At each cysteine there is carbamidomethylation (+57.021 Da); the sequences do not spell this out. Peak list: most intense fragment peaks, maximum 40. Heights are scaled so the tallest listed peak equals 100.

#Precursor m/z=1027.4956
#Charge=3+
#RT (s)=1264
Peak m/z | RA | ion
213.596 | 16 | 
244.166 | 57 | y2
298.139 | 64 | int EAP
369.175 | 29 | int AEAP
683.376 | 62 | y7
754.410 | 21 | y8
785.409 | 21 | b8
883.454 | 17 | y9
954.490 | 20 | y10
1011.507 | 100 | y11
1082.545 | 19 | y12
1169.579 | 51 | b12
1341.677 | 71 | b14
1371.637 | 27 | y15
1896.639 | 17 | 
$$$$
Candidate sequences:
#1 AKKADAEAPSAETAPAEASDSAGAEAPAEAAPK, probability 90%
Modified residues: none
Elemental formula: C128H206N36O52
Error: +2.2 ppm
Order not fixed by the main ion series: A1-A8, P9-E12, T13-A14, P15-A18, S19-S21, P27-A31, P32-K33

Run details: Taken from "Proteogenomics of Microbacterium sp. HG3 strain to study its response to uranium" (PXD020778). Sample source (organism): Microbacterium sp. Digested with trypsin. The mass spectrometer was Q Exactive HF.